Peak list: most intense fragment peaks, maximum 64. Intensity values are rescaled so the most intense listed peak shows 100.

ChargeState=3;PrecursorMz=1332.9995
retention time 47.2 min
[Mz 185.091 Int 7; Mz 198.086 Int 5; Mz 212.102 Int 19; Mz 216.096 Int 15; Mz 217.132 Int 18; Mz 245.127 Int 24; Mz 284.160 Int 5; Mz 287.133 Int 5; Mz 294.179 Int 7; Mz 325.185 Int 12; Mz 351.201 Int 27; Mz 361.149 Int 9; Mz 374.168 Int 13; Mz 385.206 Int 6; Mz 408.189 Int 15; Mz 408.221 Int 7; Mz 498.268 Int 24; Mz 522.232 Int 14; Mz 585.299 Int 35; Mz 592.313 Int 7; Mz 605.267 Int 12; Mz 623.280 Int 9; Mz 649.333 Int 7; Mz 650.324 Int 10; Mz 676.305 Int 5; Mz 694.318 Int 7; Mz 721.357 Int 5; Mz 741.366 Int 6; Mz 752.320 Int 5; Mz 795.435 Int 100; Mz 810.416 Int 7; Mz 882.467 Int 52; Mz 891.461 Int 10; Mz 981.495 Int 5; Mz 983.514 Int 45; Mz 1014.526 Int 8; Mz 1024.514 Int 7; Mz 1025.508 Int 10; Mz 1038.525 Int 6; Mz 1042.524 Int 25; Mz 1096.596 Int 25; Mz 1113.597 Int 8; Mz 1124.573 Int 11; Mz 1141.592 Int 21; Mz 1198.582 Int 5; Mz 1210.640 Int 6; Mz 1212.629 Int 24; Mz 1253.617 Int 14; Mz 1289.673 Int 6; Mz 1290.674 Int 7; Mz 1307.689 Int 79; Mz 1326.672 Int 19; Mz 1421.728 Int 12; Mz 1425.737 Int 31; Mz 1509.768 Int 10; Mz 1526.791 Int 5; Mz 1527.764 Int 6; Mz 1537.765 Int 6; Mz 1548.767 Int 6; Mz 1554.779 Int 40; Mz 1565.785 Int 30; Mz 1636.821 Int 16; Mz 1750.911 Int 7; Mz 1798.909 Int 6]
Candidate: no peptide assigned
Observed mass: 3995.977 Da

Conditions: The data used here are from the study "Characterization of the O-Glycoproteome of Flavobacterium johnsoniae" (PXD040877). The sample was sourced from Flavobacterium johnsoniae UW101. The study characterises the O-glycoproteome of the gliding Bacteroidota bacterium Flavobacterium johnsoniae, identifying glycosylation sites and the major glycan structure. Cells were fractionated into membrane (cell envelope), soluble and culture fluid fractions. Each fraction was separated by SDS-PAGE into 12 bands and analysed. Sample details: strain: UW101; material: soluble fraction; extract: SDS-PAGE gel bands, trypsin digest. Peptides were produced with trypsin as the protease. Instrument used: Orbitrap Fusion Lumos.